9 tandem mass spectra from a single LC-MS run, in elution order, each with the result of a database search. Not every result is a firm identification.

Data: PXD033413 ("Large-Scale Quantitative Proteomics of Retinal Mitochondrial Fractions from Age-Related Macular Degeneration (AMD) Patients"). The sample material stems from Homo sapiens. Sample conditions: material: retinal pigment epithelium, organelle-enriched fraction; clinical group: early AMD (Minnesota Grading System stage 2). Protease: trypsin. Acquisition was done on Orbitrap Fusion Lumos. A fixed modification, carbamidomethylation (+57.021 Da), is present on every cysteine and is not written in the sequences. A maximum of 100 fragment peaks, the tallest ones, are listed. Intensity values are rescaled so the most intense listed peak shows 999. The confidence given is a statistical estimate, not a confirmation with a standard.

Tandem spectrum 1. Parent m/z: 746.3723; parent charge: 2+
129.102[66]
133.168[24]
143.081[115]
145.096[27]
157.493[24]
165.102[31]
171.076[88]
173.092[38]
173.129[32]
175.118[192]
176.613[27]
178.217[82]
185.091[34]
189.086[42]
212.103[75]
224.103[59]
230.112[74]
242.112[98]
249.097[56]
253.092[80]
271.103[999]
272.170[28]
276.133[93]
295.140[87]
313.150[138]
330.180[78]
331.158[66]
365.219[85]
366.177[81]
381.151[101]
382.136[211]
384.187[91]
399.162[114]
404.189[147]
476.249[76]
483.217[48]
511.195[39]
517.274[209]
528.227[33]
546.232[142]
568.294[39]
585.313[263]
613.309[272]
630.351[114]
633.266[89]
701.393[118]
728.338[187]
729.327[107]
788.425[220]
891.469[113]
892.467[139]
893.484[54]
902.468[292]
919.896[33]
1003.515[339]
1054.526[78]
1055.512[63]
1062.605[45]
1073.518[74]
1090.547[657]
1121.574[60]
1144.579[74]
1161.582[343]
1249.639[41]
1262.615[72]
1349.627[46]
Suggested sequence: AASTASTNSAIINDR
Confidence in the match: 99%
PTMs: none
Molecular formula: C59H102N20O25
Cleavages seen: 12 of 14
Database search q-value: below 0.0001
Residues whose order the peaks leave open: N13-D14
Matched peaks: b(2) (143.08) | internal TA-CO (145.10) | internal ST-H2O (171.08) | internal TA (173.09) | y(1) (175.12) | internal ST (189.09) | b(3)-H2O (212.10) | b(3) (230.11) | b(4)-H2O (313.15) | b(4) (331.16) | b(5)-H2O (384.19) | y(3) (404.19) | y(4) (517.27) | y(5) (630.35) | y(6) (701.39) | y(7) (788.43) | y(8) (902.47) | y(9) (1003.52) | y(10)-NH3 (1073.52) | y(10) (1090.55) | y(11) (1161.58) | y(12) (1262.62)

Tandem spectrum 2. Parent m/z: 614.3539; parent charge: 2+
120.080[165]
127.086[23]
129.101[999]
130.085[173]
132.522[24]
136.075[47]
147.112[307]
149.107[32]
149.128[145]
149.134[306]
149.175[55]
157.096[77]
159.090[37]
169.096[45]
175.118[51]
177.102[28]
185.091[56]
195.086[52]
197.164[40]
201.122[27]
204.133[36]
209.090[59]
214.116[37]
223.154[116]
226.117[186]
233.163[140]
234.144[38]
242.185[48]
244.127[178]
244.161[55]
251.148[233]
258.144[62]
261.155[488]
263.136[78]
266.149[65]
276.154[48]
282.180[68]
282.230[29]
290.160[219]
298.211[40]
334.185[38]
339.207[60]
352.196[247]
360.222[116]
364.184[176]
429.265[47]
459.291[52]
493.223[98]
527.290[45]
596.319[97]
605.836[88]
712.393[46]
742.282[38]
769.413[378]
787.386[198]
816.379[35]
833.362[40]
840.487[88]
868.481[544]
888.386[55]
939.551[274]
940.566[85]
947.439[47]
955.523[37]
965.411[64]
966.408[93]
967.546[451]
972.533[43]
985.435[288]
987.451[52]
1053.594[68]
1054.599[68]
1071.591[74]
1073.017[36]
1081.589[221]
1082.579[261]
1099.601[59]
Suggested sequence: GVVDRLEVVNK
Confidence in the match: 99%
PTMs: none
Molecular formula: C53H94N16O17
Cleavages seen: 8 of 10
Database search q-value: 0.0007
Residues whose order the peaks leave open: G1-V2, L6-E7
Matched peaks: a(2) (129.10) | y(1)-NH3 (130.09) | y(1) (147.11) | b(2) (157.10) | internal VN (214.12) | y(2)-NH3 (244.13) | y(2) (261.16) | y(3) (360.22) | y(7)^2 (429.27) | y(4) (459.29) | b(5) (527.29) | prec-NH3^2 (605.84) | b(7) (769.41) | y(7)-NH3 (840.49) | b(8) (868.48) | a(9) (939.55) | y(8)-NH3 (955.52) | b(9) (967.55) | y(8) (972.53) | y(9)-H2O (1053.59) | y(9)-H2O isotope (1054.60) | b(10) (1081.59)

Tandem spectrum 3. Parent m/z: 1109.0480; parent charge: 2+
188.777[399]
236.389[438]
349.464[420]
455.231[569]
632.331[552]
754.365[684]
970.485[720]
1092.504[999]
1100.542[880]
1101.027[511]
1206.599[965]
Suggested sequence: FLKQDTYDVHLSLSDHGNK
Confidence in the match: 60%
Competing matches: none of these - 40%
Matched peaks: y(4) (455.23) | b(5) (632.33) | y(9) (970.49) | prec-NH3^2 (1100.54) | y(11) (1206.60)

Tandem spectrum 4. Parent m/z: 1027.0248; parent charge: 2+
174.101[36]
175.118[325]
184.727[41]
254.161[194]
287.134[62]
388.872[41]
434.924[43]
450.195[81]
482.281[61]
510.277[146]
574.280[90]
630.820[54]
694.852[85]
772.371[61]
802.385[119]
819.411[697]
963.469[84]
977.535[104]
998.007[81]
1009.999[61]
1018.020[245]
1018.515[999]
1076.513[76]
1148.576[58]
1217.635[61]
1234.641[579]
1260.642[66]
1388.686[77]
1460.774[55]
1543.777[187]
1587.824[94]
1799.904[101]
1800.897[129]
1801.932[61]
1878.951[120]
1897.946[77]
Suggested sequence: RPGQAPPDQEALQVVYER
Confidence in the match: 90%
PTMs: none
Molecular formula: C89H141N27O29
Cleavages seen: 8 of 17
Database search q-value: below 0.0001
Residues whose order the peaks leave open: R1-P2, G3-A5, P6-D8, Q9-E10, V14-E17
Matched peaks: y(1) (175.12) | b(2) (254.16) | y(2)-NH3 (287.13) | y(3)-NH3 (450.20) | a(5) (482.28) | b(5) (510.28) | b(11)^2 (574.28) | b(12)^2 (630.82) | b(13)^2 (694.85) | b(8)-NH3 (802.39) | b(8) (819.41) | y(8) (977.54) | prec-H2O^2 (1018.02) | prec-NH3^2 (1018.52) | b(10) (1076.51) | y(10)-NH3 (1217.64) | y(10) (1234.64) | b(12) (1260.64) | b(13) (1388.69) | y(13) (1543.78) | y(16) (1799.90) | y(16) isotope (1800.90) | b(17) (1878.95)

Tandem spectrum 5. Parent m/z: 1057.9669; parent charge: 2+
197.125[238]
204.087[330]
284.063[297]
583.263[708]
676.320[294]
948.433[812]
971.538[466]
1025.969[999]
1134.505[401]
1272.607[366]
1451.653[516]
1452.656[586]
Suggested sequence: LNWGEPM[Oxidation]HWHLDMYNR
Confidence in the match: 60%
Competing matches: none of these - 40%
Matched peaks: y(4) (583.26) | y(7) (948.43) | prec-CH4SO^2 (1025.97) | y(8) (1134.51)

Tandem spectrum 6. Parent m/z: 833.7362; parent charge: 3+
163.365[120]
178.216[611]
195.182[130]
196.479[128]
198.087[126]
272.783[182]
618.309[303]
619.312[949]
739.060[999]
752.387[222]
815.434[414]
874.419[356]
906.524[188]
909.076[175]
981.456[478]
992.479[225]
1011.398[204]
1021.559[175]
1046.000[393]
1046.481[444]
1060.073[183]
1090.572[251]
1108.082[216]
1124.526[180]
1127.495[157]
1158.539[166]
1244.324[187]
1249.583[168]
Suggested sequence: RSDYDREALLGVQEDVDEYVK
Confidence in the match: 90%
PTMs: none
Molecular formula: C107H167N29O40
Cleavages seen: 5 of 20
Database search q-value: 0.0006
Residues whose order the peaks leave open: R1-V12, Q13-D15, V16-D17, V20-K21
Matched peaks: y(6) (752.39) | b(15)^2 (874.42) | b(17)^2 (981.46) | b(18)^2 (1046.00) | y(9) (1124.53) | b(19)^2 (1127.50)

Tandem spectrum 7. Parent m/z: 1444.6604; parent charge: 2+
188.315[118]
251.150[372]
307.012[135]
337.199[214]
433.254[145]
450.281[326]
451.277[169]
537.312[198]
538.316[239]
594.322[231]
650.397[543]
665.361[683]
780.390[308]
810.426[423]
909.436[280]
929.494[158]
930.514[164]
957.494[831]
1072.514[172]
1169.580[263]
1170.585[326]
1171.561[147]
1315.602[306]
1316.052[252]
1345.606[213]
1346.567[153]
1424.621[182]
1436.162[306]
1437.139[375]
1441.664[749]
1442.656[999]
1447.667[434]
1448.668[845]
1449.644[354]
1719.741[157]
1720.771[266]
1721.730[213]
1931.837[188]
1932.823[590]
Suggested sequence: KAHLSICFPDYDGPNTYEDAGNYIK
Confidence in the match: 99%
PTMs: only the fixed ones
Molecular formula: C129H186N32O42S
Cleavages seen: 12 of 24
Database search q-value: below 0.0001
Residues whose order the peaks leave open: K1-H3, P9-D10, Y11-D12, G13-Y17, G21-K25
Matched peaks: internal HL (251.15) | b(3) (337.20) | b(4)-NH3 (433.25) | b(4) (450.28) | b(5) (537.31) | y(5) (594.32) | b(6) (650.40) | y(6) (665.36) | y(7) (780.39) | b(7) (810.43) | y(8) (909.44) | b(8) (957.49) | b(10) (1169.58) | b(10) isotope (1170.59) | b(11)-NH3 (1315.60) | y(13)-NH3 (1424.62) | prec-NH3^2 (1436.16) | y(13) (1441.66) | y(13) isotope (1442.66) | b(12) (1447.67) | y(15) (1719.74) | y(17) (1931.84)

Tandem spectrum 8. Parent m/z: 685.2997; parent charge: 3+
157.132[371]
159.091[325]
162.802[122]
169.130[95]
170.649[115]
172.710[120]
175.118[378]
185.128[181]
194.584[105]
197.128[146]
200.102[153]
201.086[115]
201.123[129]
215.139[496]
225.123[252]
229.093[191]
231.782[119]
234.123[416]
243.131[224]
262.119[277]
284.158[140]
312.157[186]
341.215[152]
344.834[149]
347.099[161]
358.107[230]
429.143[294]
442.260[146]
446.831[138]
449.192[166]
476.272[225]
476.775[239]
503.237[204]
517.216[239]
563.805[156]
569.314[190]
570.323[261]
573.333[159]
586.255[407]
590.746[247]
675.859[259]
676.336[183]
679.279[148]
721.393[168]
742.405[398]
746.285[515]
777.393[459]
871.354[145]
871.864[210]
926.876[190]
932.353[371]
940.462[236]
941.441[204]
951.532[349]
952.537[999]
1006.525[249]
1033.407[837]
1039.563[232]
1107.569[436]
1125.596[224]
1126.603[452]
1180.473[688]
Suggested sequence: LAQFNNWFTWCHNCR
Confidence in the match: 99%
PTMs: only the fixed ones
Molecular formula: C92H124N28O23S2
Cleavages seen: 9 of 14
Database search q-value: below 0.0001
Residues whose order the peaks leave open: L1-A2, F4-W7, N13-C14
Matched peaks: a(2) (157.13) | W immonium (159.09) | y(1) (175.12) | b(2) (185.13) | y(3) (449.19) | y(7)^2 (517.22) | y(4) (586.26) | y(8)^2 (590.75) | y(5) (746.29) | y(12)^2 (871.35) | y(13)-NH3^2 (926.88) | y(6) (932.35) | y(7) (1033.41) | y(8) (1180.47)

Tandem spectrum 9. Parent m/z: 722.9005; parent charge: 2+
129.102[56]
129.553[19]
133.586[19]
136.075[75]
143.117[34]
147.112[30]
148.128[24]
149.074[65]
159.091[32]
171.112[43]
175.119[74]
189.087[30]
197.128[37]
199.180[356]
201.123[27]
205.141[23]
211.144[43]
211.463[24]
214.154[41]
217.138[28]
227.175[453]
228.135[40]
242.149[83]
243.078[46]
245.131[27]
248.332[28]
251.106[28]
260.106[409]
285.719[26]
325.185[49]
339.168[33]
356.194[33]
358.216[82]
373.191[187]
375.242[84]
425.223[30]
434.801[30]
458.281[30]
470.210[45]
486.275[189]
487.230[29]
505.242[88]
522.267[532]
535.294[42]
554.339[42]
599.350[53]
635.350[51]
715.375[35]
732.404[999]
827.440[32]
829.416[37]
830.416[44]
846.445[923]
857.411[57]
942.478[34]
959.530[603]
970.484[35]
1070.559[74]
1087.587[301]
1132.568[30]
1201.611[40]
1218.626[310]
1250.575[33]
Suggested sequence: LLMQINPLPYSR
Confidence in the match: 99%
PTMs: none
Molecular formula: C66H109N17O17S
Cleavages seen: 8 of 11
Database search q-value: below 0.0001
Residues whose order the peaks leave open: P9-S11
Matched peaks: Y immonium (136.08) | y(1) (175.12) | a(2) (199.18) | internal PL (211.14) | internal QI-CO (214.15) | internal LM-CO (217.14) | b(2) (227.18) | internal IN (228.14) | internal QI (242.15) | internal LM (245.13) | internal MQ (260.11) | internal INP (325.19) | internal QIN (356.19) | b(3) (358.22) | internal LMQ (373.19) | a(4) (458.28) | b(4) (486.28) | internal MQIN (487.23) | y(4)-NH3 (505.24) | y(4) (522.27) | y(9)-H2O^2 (535.29) | y(5) (635.35) | y(6)-NH3 (715.38) | y(6) (732.40) | y(7)-NH3 (829.42) | y(7) (846.45) | y(8) (959.53) | y(9)-NH3 (1070.56) | y(9) (1087.59) | y(10)-NH3 (1201.61) | y(10) (1218.63)